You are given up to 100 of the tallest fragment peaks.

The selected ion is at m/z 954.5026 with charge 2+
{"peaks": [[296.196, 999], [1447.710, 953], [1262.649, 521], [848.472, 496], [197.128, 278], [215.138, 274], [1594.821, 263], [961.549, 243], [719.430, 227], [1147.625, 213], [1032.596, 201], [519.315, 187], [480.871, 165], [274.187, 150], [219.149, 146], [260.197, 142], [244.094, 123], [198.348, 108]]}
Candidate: LTVFGQDDAIESLSTAIK - 0.99
Modified residues: none; Molecular formula: C84H138N20O30; Precursor error: +1.0 ppm; Intensity explained: 85%; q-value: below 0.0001; Neutral mass: 1906.991 Da
Fragment ions: b2-H2O+ = 197.128, b2+ = 215.138, int(QD) = 244.094, y2+ = 260.197, b3-H2O+ = 296.196, y5+ = 519.315, y7+ = 719.430, y8+ = 848.472, y9+ = 961.549, y10+ = 1032.596, y11+ = 1147.625, y12+ = 1262.649, y14+ = 1447.710

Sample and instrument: The sample was obtained from Pseudomonas aeruginosa PAO1. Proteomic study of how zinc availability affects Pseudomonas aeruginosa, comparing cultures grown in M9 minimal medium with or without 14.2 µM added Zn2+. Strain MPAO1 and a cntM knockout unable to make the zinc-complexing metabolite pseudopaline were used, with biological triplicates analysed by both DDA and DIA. Experimental condition: material: cells; medium: M9 minimal medium; time: 16 h (mid-log phase). The peptides come from proteins digested with trypsin. MS instrument: Q Exactive.